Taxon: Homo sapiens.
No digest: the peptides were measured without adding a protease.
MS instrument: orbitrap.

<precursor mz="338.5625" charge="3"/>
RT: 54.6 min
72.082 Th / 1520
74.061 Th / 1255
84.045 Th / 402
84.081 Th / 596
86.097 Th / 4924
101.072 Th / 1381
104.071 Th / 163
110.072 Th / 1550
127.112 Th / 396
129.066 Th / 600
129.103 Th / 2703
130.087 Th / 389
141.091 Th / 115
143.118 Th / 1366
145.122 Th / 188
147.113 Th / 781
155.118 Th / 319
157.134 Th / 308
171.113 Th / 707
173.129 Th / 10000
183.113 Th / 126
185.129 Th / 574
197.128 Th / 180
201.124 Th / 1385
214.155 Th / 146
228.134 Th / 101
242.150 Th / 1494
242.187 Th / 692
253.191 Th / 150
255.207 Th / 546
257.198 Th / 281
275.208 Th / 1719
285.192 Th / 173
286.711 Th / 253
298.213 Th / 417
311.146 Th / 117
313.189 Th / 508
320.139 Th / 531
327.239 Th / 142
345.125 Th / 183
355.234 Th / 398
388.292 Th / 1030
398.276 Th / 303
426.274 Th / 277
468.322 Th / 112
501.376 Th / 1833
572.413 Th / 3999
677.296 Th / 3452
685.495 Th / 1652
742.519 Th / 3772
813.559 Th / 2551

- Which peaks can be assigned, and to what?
  - y1+, 147.113
- y1++, 74.061
- y2+, 275.208
- y3+, 388.292
- y4+, 501.376
- y5+, 572.413
- y5++, 286.711
- y6+, 685.495
- y7+, 742.519
- y8+, 813.559
- b2+, 201.124
- y1-H2O+, 129.103
- y1-NH3+, 130.087
- y2-H2O+, 257.198
- b2-H2O+, 183.113
- a2+, 173.129
- int. AG-CO, 101.072
- int. AG, 129.066
- int. VA-CO, 143.118
- int. LA-CO, 157.134
- int. VA, 171.113
- int. LA, 185.129
- int. VAG, 228.134
- int. AGL, 242.150
- int. IK, 242.187
- int. LAL, 298.213
- int. AGLA, 313.189
- int. GLAL, 355.234
- imm(V), 72.082
- imm(K-NH3), 84.081
- imm(L/I), 86.097

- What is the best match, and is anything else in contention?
  TVAGLALIKK
P(correct): 0.99
Other candidates: none found